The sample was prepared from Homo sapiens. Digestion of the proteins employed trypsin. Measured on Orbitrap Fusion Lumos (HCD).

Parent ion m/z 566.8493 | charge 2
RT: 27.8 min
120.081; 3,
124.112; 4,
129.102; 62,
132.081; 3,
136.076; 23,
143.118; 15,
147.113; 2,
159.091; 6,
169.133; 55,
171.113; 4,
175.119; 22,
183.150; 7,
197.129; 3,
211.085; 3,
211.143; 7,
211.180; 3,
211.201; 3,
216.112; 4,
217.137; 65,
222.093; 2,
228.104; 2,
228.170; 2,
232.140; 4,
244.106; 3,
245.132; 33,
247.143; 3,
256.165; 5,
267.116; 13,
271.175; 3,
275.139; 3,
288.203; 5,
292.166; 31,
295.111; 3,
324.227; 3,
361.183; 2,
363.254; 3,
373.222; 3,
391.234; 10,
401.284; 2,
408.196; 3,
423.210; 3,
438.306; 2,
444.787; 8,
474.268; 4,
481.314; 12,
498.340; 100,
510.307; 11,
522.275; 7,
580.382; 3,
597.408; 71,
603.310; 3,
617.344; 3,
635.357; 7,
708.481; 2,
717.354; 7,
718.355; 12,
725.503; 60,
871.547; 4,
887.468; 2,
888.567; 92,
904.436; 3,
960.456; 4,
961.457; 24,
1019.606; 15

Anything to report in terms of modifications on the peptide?
No.

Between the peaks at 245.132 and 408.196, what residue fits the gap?
Peak-to-peak difference 163.064; matches tyrosine (Y), residue mass 163.063.

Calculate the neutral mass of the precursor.
M = (m/z − 1.00728) × 2 = 1131.684 Da.

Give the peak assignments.
175.119: y1+ +R
288.203: y2+ +I
401.284: y3+ +L
498.340: y4+ +P
597.408: y5+ +V
725.503: y6+ +K
363.254: y6++
888.567: y7+ +Y
444.787: y7++
1019.606: y8+ +M
510.307: y8++
245.132: b2+ +IM
408.196: b3+ +Y
635.357: b5+ +KV
271.175: y2-NH3+
481.314: y4-NH3+
580.382: y5-NH3+
708.481: y6-NH3+
871.547: y7-NH3+
617.344: b5-H2O+
217.137: a2+
169.133: int(VP-CO)
183.150: int(PL-CO)
197.129: int(VP)
211.143: int(PL)
228.170: int(KV)
267.116: int(MY-CO)
292.166: int(YK)
295.111: int(MY)
324.227: int(PLI)
391.234: int(YKV)
438.306: int(KVPL)
522.275: int(MYKV)
136.076: immonium Y

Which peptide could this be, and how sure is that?
IMYKVPLIR - 0.99

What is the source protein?
Pepsin A-4 (PGA4, P0DJD7), residues 16 to 24; it is shared, with other genes numbering 2.

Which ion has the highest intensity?
m/z 498.340: y4+, the last 4 residues (PLIR), charge 1+.

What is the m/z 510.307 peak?
Assignment for m/z 510.307: y8++, i.e. the last 8 residues (MYKVPLIR), charge 2+.